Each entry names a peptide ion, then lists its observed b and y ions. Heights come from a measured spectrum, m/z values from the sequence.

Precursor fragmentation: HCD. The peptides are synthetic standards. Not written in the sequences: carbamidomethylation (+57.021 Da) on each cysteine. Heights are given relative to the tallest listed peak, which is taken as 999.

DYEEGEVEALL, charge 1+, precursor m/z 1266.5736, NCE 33
245.1860 Th, 92 [y2] | 279.0975 Th, 605 [b2] |
316.2231 Th, 33 [y3] | 408.1401 Th, 855 [b3] |
537.1827 Th, 492 [b4] | 594.2042 Th, 430 [b5] |
723.2468 Th, 999 [b6] | 822.3152 Th, 433 [b7] |
951.3578 Th, 209 [b8] | 1022.3949 Th, 157 [b9]

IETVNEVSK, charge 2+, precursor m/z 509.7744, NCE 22
147.1128 Th, 30 [y1] | 234.1448 Th, 56 [y2] |
243.1339 Th, 687 [b2] | 333.2133 Th, 11 [y3] |
344.1816 Th, 68 [b3] | 388.7111 Th, 33 [y7++] |
443.2500 Th, 9 [b4] | 453.2324 Th, 25 [y8++] |
576.2988 Th, 99 [y5] | 675.3672 Th, 100 [y6] |
776.4149 Th, 999 [y7] | 905.4575 Th, 209 [y8]

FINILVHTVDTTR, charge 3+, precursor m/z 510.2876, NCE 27
175.1190 Th, 10 [y1] | 261.1598 Th, 152 [b2] |
276.1666 Th, 2 [y2] | 375.2027 Th, 61 [b3] |
377.2143 Th, 53 [y3] | 415.2118 Th, 110 [y7++] |
419.2527 Th, 5 [b7++] | 464.7460 Th, 75 [y8++] |
488.2867 Th, 14 [b4] | 492.2412 Th, 38 [y4] |
521.2880 Th, 190 [y9++] | 577.8300 Th, 136 [y10++] |
591.3097 Th, 43 [y5] | 601.3708 Th, 2 [b5] |
627.3481 Th, 13 [b11++] | 634.8515 Th, 999 [y11++] |
691.3936 Th, 141 [y12++] | 692.3574 Th, 133 [y6] |
829.4163 Th, 197 [y7] | 928.4847 Th, 100 [y8] |
1041.5687 Th, 64 [y9] | 1154.6528 Th, 2 [y10]